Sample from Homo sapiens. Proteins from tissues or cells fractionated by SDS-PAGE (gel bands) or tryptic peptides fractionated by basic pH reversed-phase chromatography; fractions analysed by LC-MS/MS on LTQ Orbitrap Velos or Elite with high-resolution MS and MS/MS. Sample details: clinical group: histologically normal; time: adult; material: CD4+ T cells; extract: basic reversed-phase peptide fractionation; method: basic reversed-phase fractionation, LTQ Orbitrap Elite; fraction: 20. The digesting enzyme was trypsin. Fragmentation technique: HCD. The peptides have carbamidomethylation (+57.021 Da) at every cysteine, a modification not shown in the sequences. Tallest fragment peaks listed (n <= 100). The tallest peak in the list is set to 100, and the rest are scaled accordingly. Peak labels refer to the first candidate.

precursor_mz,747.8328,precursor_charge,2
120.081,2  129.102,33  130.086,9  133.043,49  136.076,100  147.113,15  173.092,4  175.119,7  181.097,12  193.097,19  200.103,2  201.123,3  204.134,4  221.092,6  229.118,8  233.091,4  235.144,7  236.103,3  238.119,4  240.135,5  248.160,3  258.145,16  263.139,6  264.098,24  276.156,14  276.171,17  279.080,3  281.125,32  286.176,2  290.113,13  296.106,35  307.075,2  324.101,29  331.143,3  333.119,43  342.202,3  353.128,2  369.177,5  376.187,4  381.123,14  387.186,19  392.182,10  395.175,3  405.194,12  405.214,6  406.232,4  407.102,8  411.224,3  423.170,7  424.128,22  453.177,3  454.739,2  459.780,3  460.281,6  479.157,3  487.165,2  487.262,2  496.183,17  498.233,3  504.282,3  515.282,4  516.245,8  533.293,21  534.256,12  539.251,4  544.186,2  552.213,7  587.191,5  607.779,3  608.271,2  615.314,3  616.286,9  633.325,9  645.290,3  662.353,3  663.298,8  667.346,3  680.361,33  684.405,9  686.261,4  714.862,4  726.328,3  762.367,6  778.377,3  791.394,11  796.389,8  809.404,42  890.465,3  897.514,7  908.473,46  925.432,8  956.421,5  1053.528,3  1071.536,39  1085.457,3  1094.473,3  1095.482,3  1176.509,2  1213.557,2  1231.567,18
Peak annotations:
120.081: imm. F
129.102: y1-H2O
130.086: y1-NH3
133.043: imm. C(cam)
136.076: imm. Y
147.113: y1
201.123: VE-CO internal
229.118: VE internal
235.144: YV-CO internal
236.103: a2
258.145: y2-H2O
263.139: YV internal
264.098: b2
276.156: y2
276.171: FK internal
296.106: YC-CO internal
324.101: YC internal
376.187: VEF internal
387.186: y3-H2O
392.182: YVE internal
405.194: y3
405.214: EFK internal
423.170: CYV internal
424.128: b3
454.739: y7(2+)
487.165: YCY internal
504.282: VEFK internal
515.282: y4-H2O
533.293: y4
534.256: EFKE internal
539.251: YVEF internal
552.213: CYVE internal
587.191: b4
607.779: y9-NH3(2+)
616.286: y9(2+)
662.353: y5-H2O
680.361: y5
686.261: b5
791.394: y6-H2O
809.404: y6
890.465: y7-H2O
908.473: y7
1053.528: y8-H2O
1071.536: y8
1213.557: y9-H2O
1231.567: y9
Possible peptides:
#1 (carb)-GYCYVEFKEEK [0.99]
Calculated monoisotopic mass: 1493.6497 Da
Bond coverage: 9 of 10
Protein match: Spliceosome associated factor 3, U4/U6 recycling protein (SART3, Q15020)
Position in protein: 747-757
Measured neutral mass: 1493.651 Da
Stretches of unproven order: G1-Y2